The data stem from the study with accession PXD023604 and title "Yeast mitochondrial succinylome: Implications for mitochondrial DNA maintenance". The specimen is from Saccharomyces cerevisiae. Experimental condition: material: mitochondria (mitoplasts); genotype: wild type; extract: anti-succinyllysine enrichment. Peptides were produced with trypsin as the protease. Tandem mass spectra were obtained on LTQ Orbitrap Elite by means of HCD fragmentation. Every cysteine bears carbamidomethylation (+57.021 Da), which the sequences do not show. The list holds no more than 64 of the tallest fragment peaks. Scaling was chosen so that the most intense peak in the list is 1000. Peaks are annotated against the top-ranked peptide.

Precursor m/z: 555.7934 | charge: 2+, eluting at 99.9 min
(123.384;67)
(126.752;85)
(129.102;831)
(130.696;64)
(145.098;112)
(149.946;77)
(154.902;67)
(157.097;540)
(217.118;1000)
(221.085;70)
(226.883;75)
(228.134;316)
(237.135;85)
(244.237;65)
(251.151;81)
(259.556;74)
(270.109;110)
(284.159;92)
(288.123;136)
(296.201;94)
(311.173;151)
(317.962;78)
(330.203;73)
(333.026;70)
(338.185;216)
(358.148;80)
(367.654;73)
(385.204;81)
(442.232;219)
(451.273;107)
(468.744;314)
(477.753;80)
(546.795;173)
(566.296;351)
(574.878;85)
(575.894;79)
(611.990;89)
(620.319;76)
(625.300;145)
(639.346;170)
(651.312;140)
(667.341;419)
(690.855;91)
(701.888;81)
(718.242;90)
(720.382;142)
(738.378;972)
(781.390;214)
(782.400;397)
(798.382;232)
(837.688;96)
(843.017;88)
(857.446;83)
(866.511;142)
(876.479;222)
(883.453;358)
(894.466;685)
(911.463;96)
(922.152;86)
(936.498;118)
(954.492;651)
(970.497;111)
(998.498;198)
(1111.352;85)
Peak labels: 217.118: y2 +PT, 330.203: y3 +I, 782.400: y7, 883.453: y8 +T, 442.232: y8²⁺, 954.492: y9 +A, 477.753: y9²⁺, 157.097: b2 +GV, 228.134: b3 +A, 781.390: b8, 894.466: b9 +I, 468.744: y9-H2O²⁺, 311.173: b4-H2O, 129.102: a2, 546.795: parent-H2O²⁺, 251.151: internal-HI, 338.185: internal-LSH
Proposed sequence: GVATDLSHIPT - good
PTMs: none | Formula: C48H79N13O17 | Intensity explained: 50% | Bonds covered: 5 of 10 | From protein: Malate dehydrogenase, mitochondrial (MDH1, P17505) | Specificity: one end was not made by the enzyme | Residues whose order the peaks leave open: G1-V2, D5-H8, P10-T11